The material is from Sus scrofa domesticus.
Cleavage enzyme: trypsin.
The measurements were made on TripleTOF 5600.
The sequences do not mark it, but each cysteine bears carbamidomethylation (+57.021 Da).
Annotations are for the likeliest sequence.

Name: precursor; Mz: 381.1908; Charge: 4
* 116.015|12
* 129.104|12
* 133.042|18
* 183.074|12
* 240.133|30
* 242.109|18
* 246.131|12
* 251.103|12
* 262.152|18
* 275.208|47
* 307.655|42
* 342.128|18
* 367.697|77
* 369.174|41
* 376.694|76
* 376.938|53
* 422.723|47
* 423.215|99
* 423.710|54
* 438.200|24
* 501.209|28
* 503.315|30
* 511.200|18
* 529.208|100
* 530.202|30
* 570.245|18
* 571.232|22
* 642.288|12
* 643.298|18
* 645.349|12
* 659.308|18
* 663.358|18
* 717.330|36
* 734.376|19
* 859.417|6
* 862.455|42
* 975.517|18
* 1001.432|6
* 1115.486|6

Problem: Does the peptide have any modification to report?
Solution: Negative.

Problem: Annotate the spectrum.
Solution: 275.208 = y2 +KK, 503.315 = y4 +LD, 663.358 = y5 +C, 734.376 = y6 +A, 367.697 = y6(2+), 862.455 = y7 +Q, 975.517 = y8 +L, 129.104 = y1-18, 645.349 = y5-18, 422.723 = y7-18(2+), 423.215 = y7-17(2+), 240.133 = b2-18, 369.174 = b3-18, 529.208 = b4-18, 530.202 = b4-17, 642.288 = b5-18, 1001.432 = b8-18, 501.209 = b8-18(2+), 1115.486 = b9-17, 376.694 = precursor-18(4+), 376.938 = precursor-17(4+), 133.042 = C(cam) immonium

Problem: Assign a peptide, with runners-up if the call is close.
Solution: EKECLQACLDKK (secure)

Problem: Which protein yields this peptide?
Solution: Testis specific 10 (TSGA10, A0A8D1HWX1), residues 463 to 474.

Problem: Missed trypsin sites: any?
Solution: Missed cleavages: 2; C-terminal to K2 and K11.

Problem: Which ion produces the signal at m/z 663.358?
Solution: m/z 663.358 is labelled y5, which refers to the last 5 residues (CLDKK), charge 1+.

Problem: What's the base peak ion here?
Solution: m/z 529.208 represents b4-18, namely the first 4 residues (EKEC), charge 1+ after loss of water.